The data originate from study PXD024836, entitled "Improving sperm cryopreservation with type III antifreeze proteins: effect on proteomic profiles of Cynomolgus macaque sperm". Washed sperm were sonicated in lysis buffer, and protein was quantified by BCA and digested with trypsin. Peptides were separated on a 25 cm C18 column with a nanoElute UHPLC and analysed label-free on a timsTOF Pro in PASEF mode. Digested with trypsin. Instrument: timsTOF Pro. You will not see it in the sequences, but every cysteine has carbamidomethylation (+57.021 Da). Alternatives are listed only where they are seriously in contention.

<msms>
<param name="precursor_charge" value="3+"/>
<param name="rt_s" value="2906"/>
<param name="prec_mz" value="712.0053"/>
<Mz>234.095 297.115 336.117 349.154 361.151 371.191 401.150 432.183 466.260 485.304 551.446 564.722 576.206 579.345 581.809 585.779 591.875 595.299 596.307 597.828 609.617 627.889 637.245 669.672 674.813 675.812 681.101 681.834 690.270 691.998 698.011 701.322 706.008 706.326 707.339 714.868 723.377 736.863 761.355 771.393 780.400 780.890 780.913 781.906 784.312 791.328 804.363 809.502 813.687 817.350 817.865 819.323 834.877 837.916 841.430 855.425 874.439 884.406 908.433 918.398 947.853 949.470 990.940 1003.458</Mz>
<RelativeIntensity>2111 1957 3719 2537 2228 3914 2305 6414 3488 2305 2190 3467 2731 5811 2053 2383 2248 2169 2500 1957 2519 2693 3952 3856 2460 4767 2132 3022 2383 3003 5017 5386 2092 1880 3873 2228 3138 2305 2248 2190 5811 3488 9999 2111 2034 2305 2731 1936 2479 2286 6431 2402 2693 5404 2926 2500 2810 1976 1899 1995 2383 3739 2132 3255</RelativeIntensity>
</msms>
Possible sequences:
- [-18.0106]-EQGYDPFKEDLNHLVGYK: tentative
Measured neutral mass: 2132.994 Da
Explained peaks: 579.345 y5, 780.400 y13^2, 837.916 y14^2, 466.260 y4, 1003.458 y17-NH3^2, 723.377 y12-NH3^2, 834.877 b14^2, 819.323 b7, 585.779 y10-NH3^2, 791.328 a7, 771.393 y13-H2O^2, 706.008 precursor-H2O^3, 884.406 b15^2, 297.115 b3, 706.326 precursor-NH3^3